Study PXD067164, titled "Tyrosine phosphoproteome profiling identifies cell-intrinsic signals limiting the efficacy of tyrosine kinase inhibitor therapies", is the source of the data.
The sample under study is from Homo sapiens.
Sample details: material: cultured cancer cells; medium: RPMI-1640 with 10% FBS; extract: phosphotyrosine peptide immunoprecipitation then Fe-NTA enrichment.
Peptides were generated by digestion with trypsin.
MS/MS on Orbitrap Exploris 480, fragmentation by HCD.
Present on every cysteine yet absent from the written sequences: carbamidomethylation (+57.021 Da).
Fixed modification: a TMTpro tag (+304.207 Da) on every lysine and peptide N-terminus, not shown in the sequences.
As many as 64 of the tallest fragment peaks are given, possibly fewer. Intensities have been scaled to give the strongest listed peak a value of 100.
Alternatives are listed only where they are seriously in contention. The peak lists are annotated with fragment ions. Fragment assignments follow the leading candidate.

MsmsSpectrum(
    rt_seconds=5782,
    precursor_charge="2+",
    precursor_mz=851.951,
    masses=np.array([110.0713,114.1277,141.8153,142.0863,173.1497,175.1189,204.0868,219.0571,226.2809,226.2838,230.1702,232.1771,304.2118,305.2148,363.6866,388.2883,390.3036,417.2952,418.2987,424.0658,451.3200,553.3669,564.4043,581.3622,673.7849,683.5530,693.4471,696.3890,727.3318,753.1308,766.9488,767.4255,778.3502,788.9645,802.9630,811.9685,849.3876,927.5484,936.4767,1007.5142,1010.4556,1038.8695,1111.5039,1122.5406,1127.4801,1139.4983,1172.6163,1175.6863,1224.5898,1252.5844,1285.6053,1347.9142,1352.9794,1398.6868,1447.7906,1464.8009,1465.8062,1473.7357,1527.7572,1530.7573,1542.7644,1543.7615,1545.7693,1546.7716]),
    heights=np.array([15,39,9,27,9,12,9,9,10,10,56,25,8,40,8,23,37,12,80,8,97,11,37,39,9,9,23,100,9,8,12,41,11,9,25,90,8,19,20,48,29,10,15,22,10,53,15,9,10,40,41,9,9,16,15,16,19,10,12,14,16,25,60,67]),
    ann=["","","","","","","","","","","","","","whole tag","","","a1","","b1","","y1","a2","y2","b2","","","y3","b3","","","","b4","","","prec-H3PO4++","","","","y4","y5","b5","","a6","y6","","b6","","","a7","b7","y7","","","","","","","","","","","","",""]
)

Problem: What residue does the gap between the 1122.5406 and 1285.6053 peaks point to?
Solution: Between the peaks lies a gap of 163.0647, matching tyrosine (Y), for which the residue mass is 163.0633.

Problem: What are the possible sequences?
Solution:
  LYDAY(+79.97)ELK [99%]

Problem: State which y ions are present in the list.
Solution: y1, y2, y3, y4, y5, y6 and y7.

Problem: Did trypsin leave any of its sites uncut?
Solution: The peptide contains none.